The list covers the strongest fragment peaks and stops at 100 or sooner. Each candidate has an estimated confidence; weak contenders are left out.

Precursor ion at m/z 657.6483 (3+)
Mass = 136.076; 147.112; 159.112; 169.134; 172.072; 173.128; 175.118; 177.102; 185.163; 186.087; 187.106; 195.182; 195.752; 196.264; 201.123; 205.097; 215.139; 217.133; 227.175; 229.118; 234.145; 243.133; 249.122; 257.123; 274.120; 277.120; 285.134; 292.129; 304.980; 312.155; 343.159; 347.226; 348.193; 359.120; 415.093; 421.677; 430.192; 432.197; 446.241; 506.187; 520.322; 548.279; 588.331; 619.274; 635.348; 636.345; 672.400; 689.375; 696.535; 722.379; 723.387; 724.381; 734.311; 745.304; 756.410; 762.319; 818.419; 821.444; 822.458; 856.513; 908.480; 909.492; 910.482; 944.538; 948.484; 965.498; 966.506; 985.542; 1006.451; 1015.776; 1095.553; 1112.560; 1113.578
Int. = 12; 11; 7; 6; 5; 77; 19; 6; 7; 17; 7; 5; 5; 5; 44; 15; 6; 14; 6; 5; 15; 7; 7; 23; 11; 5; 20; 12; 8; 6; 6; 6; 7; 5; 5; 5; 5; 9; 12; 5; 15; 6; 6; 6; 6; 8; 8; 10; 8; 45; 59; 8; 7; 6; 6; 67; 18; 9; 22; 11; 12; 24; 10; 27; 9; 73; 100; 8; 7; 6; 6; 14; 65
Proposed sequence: FHFTDNPFFENDLISK
Estimated probability: 99%
Next best: none
Mods: none
Calculated monoisotopic mass: 1969.9210 Da
Intensity explained: 26%
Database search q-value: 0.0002
Order not fixed by the main ion series: F1-H2, T4-N6, N11-L13
Assigned peaks:
147.112: y(1)
234.145: y(2)
285.134: b(2)
343.159: internal-NDL
347.226: y(3)
359.120: internal-END
421.677: b(7)-NH3^2
430.192: b(7)^2
432.197: b(3)
506.187: internal-FEND
548.279: y(9)-NH3^2
689.375: y(6)
745.304: b(6)-NH3
762.319: b(6)
818.419: y(7)
948.484: y(8)-NH3
965.498: y(8)
1006.451: b(8)
1095.553: y(9)-NH3
1112.560: y(9)

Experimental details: Protease: trypsin. Measured on Q Exactive HF-X (HCD).